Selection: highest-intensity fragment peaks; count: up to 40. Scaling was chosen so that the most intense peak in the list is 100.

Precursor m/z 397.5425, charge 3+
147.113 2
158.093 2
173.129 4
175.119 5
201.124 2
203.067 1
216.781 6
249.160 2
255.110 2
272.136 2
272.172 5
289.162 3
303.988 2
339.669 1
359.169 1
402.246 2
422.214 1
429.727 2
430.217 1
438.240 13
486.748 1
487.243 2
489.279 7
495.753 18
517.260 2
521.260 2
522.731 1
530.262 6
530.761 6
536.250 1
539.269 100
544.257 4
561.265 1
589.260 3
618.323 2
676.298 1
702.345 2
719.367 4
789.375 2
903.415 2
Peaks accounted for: {"y9^2": 539.269, "y8^2": 495.753, "y7^2": 438.240, "y4": 489.279, "y9-H2O^2 13C": 530.761, "y9-H2O^2": 530.262, "y1": 175.119, "a2": 173.129, "y6": 719.367, "y2": 289.162, "y2-NH3": 272.136, "y3": 402.246, "y5": 618.323, "y7-NH3^2": 429.727, "b7": 789.375, "b2": 201.124, "y8-NH3^2": 487.243, "y1-NH3": 158.093, "b6": 702.345, "internal-SDR": 359.169, "internal-SD": 203.067, "y8-H2O^2": 486.748}
Suggested sequence: LSDRTESLNR, very strong, 99%
Chemical formula: C47H83N17O19; From protein: Lymphocyte specific protein 1 (LSP1, A0AAA9S939); Taxon: Bos taurus; Order not shown by the fragments: none

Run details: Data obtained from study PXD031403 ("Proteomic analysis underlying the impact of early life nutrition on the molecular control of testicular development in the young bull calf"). The specimen is from Bos taurus. Sample details: material: testes parenchyma. The proteins had been digested by trypsin. Instrument: Q Exactive (fragmentation by HCD).